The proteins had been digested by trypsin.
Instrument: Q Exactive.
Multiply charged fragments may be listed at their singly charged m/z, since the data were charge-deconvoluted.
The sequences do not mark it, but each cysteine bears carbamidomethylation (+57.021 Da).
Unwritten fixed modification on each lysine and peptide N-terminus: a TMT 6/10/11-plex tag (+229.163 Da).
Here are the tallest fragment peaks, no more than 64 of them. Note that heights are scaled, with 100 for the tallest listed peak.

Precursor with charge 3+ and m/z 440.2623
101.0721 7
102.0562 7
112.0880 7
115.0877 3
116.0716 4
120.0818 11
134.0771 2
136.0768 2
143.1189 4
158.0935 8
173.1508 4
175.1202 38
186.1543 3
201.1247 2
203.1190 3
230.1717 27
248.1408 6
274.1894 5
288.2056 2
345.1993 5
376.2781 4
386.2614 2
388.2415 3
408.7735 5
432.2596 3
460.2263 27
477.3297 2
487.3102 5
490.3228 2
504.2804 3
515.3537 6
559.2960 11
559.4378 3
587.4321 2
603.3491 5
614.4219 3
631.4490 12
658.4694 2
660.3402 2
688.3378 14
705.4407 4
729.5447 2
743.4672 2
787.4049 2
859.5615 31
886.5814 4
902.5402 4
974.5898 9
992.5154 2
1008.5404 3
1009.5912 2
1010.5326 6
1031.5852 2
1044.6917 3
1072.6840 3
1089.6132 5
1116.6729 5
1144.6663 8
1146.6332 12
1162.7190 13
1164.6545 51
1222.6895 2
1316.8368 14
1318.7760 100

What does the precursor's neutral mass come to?
From (m/z − 1.00728) × 3 we get 1317.765 Da.

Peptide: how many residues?
Length: 7 residues.

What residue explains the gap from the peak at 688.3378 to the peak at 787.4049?
Subtraction gives 99.0671, which matches the residue mass of valine (V) (99.0684).

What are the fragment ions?
175.1202,y1
631.4490,y3
859.5615,y5
974.5898,y6
345.1993,b1
460.2263,b2
559.2960,b3
688.3378,b4
787.4049,b5
1144.6663,b6
158.0935,y1-NH3
515.3537,y2-NH3
614.4219,y3-NH3
743.4672,y4-NH3
660.3402,a4
1116.6729,a6
1318.7760,precursor
102.0562,imm E
112.0880,imm R-NH3
230.1717,whole tag

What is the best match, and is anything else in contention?
DDVEVKR - secure

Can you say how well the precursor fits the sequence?
m/z (calc) = 440.2625; error = -0.6 ppm.

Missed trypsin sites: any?
The sequence shows 1: after K6.